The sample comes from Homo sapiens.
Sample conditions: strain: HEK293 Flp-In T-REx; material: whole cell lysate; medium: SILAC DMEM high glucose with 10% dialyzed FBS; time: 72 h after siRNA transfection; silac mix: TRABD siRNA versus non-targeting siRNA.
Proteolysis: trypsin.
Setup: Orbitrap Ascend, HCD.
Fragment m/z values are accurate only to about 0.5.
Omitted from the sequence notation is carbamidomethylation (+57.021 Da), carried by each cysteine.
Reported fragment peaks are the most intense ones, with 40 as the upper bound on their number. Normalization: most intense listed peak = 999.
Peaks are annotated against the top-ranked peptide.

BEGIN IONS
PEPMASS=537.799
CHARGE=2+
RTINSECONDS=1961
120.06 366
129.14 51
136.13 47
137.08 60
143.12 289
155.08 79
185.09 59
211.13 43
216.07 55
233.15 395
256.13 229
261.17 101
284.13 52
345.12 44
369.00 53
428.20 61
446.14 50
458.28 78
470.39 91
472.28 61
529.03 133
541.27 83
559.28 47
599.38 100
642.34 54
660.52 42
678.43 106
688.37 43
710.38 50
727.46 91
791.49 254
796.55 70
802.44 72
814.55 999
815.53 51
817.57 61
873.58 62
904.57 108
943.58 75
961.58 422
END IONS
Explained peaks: {"120.06": "Imm-F", "137.08": "y1-H2O+", "155.08": "y1+", "233.15": "a2+", "256.13": "y2+", "261.17": "b2+", "458.28": "b4-H2O+", "470.39": "y4+", "472.28": "y8-H2O++", "529.03": "parent-H2O++", "599.38": "y5+", "678.43": "a6+", "688.37": "b6-H2O+", "710.38": "y6-NH3+", "727.46": "y6+", "791.49": "a7+", "796.55": "y7-H2O+", "802.44": "b7-NH3+", "814.55": "y7+", "815.53": "y7+ isotope", "943.58": "y8-H2O+", "961.58": "y8+"}
Proposed sequence: IFSQETLTK(+8) (0.99)
Theoretical neutral mass: 1073.5848 Da
Matched intensity: 76%
Backbone bonds with an ion: 7 of 8
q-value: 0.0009
Protein match: Prenylcysteine oxidase 1 (PCYOX1, Q9UHG3)
Measured neutral mass: 1073.583 Da
Stretches of unproven order: T6-L7